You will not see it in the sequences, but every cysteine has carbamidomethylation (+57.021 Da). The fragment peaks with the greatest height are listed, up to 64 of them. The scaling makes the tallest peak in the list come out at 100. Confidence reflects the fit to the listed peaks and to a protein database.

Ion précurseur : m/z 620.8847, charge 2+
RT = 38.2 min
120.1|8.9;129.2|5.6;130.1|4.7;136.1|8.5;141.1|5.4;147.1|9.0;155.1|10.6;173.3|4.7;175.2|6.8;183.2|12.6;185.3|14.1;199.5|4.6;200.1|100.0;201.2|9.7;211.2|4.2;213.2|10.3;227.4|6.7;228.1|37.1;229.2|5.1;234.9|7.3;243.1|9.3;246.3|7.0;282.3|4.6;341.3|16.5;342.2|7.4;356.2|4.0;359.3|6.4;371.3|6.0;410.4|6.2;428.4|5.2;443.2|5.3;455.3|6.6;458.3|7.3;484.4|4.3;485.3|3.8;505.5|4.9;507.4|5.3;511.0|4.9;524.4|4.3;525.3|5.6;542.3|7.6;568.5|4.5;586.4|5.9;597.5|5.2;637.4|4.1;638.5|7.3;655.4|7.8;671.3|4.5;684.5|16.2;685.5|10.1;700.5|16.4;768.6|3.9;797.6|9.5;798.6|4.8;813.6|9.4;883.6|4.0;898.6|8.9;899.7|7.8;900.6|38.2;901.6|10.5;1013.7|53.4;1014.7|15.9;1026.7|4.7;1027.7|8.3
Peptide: NILSLNQVIVK
Confidence in the match: high
Modified residues: none | Calculated monoisotopic mass: 1239.7551 Da | Mass error: -0.2 ppm | Bonds covered: 9 of 10 | From protein: Large ribosomal subunit protein uL24 (rplX, P57580) | Protein positions: 27-37 | Neutral mass: 1239.755 Da | Order not fixed by the main ion series: N1-I2
Annotated peaks:
129.2: y1-H2O
147.1: y1
200.1: a2
211.2: b2-NH3
228.1: b2
246.3: y2
341.3: b3
359.3: y3
410.4: b4-H2O
428.4: b4
458.3: y4
507.4: y9^2
524.4: b5-NH3
568.5: y5-H2O
586.4: y5
637.4: b6-H2O
655.4: b6
700.5: y6
813.6: y7
883.6: y8-NH3
900.6: y8
901.6: y8 iso1
1013.7: y9
1014.7: y9 iso1

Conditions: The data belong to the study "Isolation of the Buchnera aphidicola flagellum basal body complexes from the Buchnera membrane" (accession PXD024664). The sample material stems from Buchnera aphidicola str. APS (Acyrthosiphon pisum). Protease used: trypsin. These spectra were measured on Orbitrap Fusion. Fragments were measured at unit resolution, so match them within 0.5 m/z.